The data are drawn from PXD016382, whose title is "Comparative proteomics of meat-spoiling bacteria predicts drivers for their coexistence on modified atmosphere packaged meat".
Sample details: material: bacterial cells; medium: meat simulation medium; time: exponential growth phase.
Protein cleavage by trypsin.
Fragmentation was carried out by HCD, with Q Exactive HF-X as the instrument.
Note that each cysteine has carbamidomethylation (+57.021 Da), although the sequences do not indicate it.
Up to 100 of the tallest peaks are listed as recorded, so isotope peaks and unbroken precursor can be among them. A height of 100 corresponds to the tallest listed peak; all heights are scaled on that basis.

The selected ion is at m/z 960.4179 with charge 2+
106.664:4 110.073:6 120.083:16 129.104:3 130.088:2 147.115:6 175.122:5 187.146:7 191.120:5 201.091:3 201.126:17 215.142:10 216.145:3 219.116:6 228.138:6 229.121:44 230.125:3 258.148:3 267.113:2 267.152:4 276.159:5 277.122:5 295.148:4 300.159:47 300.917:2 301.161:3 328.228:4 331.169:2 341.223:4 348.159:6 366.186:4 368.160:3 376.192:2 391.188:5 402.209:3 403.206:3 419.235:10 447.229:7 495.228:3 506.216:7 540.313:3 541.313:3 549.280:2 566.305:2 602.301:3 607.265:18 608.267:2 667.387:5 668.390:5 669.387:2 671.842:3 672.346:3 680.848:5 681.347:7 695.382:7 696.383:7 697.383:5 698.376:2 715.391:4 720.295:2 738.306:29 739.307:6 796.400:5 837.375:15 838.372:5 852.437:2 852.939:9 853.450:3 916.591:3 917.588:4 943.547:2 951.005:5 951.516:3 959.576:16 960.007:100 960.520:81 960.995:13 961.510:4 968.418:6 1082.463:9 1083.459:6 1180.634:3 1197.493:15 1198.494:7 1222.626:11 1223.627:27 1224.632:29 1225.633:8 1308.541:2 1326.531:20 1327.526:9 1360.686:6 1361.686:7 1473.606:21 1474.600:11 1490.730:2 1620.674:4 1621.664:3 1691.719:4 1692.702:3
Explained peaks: 147.115 y1; 276.159 y2; 391.188 y3; 506.216 y4; 607.265 y5; 738.306 y6; 837.375 y7; 968.418 y8; 1082.463 y9; 1197.493 y10; 1326.531 y11; 1473.606 y12; 1620.674 y13; 1691.719 y14; 229.121 b2; 300.159 b3; 447.229 b4; 129.104 y1-H2O; 130.088 y1-NH3; 258.148 y2-H2O; 720.295 y6-H2O; 201.126 a2; 419.235 a4; 191.120 AF-CO internal; 201.091 EA internal; 219.116 AF internal; 267.152 FF-CO internal; 277.122 FE internal; 295.148 FF internal; 348.159 EAF internal; 366.186 AFF internal; 495.228 EAFF internal; 120.083 immonium F; 230.125 b2 M+1; 301.161 b3 M+1; 608.267 y5 M+1; 739.307 y6 M+1; 838.372 y7 M+1; 1083.459 y9 M+1; 1198.494 y10 M+1; 1327.526 y11 M+1; 1474.600 y12 M+1; 1621.664 y13 M+1
Likeliest peptide: VEAFFEDNMVMTDDEK
ID confidence: high, 99%
Runners-up: -
Chemical formula: C82H122N18O31S2
Calculated mass: 1918.7965 Da
Precursor mass error: +12.9 ppm
Backbone bonds with an ion: 14 of 15
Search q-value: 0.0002
Protein: Glycine--tRNA ligase beta subunit (glyS, A0AAW9K0B3)
Location: 651-666
Protein's organism: Carnobacterium maltaromaticum